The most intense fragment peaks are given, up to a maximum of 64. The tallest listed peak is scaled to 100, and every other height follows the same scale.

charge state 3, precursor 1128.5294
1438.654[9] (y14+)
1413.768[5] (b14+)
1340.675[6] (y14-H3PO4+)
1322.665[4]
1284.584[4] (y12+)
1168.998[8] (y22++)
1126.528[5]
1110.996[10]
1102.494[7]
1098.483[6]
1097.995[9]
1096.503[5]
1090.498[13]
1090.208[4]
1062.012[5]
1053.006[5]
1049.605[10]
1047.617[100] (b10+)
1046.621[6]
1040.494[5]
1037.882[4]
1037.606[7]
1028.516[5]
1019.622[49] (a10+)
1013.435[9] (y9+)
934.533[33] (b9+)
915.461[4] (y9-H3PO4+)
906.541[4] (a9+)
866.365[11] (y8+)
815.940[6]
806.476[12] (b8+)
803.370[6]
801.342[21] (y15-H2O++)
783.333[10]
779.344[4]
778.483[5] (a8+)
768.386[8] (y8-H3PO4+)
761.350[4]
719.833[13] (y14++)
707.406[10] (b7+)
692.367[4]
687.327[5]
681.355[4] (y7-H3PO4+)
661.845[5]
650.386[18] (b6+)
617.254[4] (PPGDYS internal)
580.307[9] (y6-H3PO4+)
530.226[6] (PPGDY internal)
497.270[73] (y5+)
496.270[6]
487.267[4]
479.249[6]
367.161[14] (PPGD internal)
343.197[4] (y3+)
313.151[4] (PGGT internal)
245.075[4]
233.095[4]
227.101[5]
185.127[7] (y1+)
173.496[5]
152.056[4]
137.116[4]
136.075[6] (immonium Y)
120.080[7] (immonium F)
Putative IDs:
* R(+10)VVLGDGVQLPPGDYSTT(ph)PGGTLFSTT(ph)PGGTR(+10)	0.60
* R(+10)VVLGDGVQLPPGDYS(ph)TTPGGTLFSTT(ph)PGGTR(+10)	0.25
Positional isomers that this scan does not fully resolve.
Protein: Eukaryotic translation initiation factor 4E-binding protein 1 (EIF4EBP1, Q13541)
Protein positions: 20-51
Measured neutral mass: 3382.566 Da

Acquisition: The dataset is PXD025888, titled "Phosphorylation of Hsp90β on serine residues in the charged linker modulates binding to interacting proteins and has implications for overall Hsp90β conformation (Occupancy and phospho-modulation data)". Material from Homo sapiens was analysed. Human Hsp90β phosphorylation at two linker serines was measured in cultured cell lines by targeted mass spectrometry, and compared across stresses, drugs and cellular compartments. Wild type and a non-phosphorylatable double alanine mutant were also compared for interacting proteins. Spectrometer: Orbitrap Fusion.